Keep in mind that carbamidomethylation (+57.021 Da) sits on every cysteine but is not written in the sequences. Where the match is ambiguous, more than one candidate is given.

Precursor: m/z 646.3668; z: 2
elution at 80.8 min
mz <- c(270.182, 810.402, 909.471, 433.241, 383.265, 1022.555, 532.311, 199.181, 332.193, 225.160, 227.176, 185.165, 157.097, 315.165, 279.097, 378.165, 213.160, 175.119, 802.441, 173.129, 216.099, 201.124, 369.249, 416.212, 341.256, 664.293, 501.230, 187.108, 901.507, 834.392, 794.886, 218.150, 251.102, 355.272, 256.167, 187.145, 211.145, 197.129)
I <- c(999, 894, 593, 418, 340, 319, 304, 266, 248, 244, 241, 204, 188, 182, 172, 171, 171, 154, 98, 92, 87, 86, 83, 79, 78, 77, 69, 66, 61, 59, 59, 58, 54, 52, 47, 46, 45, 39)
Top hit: GVILVYDVTNAK - 0.99
Formula: C59H98N14O18
Monoisotopic mass: 1290.7184 Da
Error: +0.5 ppm
Matched intensity: 82%
Protein match: Uncharacterized protein (THAPSDRAFT_33578, B8C184)
Position in protein: 92-103
Order taken from the database: G1-V2, Y6-D7, A11-K12
Ion assignments: 218.150 [y2], 332.193 [y3], 433.241 [y4], 532.311 [y5], 810.402 [y7], 909.471 [y8], 1022.555 [y9], 157.097 [b2], 270.182 [b3], 383.265 [b4], 201.124 [y2-NH3], 315.165 [y3-NH3], 416.212 [y4-NH3], 355.272 [a4], 185.165 [internal VI-CO], 199.181 [internal IL-CO], 213.160 [internal VI], 216.099 [internal TN], 227.176 [internal IL], 251.102 [internal YD-CO], 279.097 [internal YD], 378.165 [internal VYD]

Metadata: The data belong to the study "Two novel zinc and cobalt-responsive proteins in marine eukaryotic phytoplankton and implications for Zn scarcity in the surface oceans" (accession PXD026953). The sample: organism: Thalassiosira pseudonana; strain: CCMP1335; material: whole cells; treatment: cobalt added (no zinc); time: log phase; medium: EDTA-buffered trace metal seawater medium. Digestion protease: trypsin. Acquired on Q Exactive.